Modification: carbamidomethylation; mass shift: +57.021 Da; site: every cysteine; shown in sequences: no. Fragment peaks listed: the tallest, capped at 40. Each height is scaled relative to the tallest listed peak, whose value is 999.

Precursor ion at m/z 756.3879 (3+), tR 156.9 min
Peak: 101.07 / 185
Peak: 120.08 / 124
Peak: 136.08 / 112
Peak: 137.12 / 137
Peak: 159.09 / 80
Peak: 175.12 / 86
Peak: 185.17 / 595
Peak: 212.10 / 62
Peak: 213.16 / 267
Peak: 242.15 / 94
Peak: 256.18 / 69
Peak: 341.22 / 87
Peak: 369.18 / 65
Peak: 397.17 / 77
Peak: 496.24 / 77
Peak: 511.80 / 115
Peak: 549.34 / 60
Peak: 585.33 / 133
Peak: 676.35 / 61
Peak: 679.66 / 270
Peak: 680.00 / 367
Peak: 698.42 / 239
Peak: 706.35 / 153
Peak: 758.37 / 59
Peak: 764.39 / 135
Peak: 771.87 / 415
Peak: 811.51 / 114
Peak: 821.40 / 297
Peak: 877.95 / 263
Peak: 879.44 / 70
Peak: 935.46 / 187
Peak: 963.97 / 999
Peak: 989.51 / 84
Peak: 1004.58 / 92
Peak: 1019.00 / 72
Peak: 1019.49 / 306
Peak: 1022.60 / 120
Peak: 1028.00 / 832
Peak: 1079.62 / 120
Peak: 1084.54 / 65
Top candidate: VLQGDLVMNVYRDGAWGAFR
Estimated probability: 0.99
Runners-up: nothing close
Modifications: none; Precursor error: +4.5 ppm; Order taken from the database: N9-D13, G14-F19
Assignments: 101.07 = immonium Q | 120.08 = immonium F | 136.08 = immonium Y | 159.09 = immonium W | 175.12 = y1 | 185.17 = a2 | 213.16 = b2 | 242.15 = internal LQ | 341.22 = b3 | 496.24 = b5-NH3 | 706.35 = y12²⁺ | 764.39 = y7 | 771.87 = y13²⁺ | 821.40 = y14²⁺ | 877.95 = y15²⁺ | 935.46 = y16²⁺ | 963.97 = y17²⁺ | 1019.49 = y18-NH3²⁺ | 1028.00 = y18²⁺ | 1084.54 = y19²⁺

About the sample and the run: Organism: Homo sapiens. Sample details: material: prostate tissue, FFPE radical prostatectomy; extract: whole cell protein extract, FASP digest; method: super-SILAC spike-in, SAX fractionation, Q Exactive. Peptides were produced with trypsin as the protease. Precursors were fragmented using HCD.